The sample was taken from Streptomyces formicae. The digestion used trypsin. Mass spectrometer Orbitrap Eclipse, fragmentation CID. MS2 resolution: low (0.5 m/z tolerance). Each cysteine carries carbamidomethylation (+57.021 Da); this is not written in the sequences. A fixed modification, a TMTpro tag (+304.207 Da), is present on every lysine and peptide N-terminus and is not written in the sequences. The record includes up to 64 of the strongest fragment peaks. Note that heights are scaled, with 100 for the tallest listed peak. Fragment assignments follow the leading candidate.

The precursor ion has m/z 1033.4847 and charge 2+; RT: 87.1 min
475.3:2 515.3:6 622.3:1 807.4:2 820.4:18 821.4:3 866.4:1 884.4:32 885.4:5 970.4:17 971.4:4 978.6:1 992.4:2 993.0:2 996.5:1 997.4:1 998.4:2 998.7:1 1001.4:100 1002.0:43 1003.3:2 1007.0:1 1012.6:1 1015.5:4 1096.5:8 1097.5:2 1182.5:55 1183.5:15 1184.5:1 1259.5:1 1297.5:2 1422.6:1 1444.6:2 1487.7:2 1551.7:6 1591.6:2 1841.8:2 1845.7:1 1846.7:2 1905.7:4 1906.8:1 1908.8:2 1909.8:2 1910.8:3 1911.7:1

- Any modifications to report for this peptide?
  Yes, the peptide carries oxidation on M3.

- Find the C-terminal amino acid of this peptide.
  Arginine, written R.

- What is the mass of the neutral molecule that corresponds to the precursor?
  Take the m/z, subtract 1.00728, multiply what remains by 2, and you get 2064.955 Da.

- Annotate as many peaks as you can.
  1182.5 = y9 | 884.4 = b5 | 970.4 = y7 | 1183.5 = y9 iso1 | 1096.5 = b7 | 515.3 = y4 | 1551.7 = b10 | 885.4 = b5 iso1 | 971.4 = y7 iso1 | 475.3 = b2 | 1444.6 = y11 | 1097.5 = b7 iso1 | 807.4 = y6 | 1259.5 = b8 | 1422.6 = b9 | 622.3 = b3 | 866.4 = b5-18

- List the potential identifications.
  GLM(ox)FDPDYYEGPWR
Estimated confidence: 99%

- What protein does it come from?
  Glycosyl hydrolase family 109 protein (KY5_0521, A0A291Q1E4), residues 245 to 258.

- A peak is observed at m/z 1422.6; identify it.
  Peak at m/z 1422.6, assigned b9: the first 9 residues (GLMFDPDYY), charge 1+.